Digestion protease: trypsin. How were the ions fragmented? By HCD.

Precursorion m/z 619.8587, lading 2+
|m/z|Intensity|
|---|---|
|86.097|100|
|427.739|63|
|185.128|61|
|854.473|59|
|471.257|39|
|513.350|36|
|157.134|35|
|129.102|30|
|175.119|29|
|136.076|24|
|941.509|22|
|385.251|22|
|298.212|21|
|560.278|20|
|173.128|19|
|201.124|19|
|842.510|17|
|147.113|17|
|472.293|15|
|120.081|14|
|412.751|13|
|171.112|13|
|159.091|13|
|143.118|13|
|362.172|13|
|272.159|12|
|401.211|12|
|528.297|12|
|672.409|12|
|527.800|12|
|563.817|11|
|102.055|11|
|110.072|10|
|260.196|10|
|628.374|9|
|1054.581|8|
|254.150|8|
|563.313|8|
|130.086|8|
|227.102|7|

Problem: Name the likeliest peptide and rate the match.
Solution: LALSPEDKPIR
P(correct): 0.99

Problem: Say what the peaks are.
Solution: {"175.119": "y1", "513.350": "y4", "628.374": "y5", "941.509": "y8", "471.257": "y8^2+", "1054.581": "y9", "527.800": "y9^2+", "563.313": "y10^2+", "185.128": "b2", "298.212": "b3", "385.251": "b4", "854.473": "b8", "427.739": "b8^2+", "157.134": "a2", "173.128": "int. LS-CO", "201.124": "int. LS", "227.102": "int. PE", "254.150": "int. ALS-H2O", "272.159": "int. ALS", "86.097": "imm. L/I", "102.055": "imm. E", "528.297": "y9^2+ isotope", "563.817": "y10^2+ isotope"}

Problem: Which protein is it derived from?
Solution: Trinucleotide repeat-containing gene 18 protein (TNRC18, O15417), residues 1124 to 1134.

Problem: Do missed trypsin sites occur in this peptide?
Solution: Zero.

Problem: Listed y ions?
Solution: y1, y4, y5, y8, y9 and y10.

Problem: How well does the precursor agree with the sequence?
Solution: Error in ppm: -0.2 (calculated m/z 619.8588).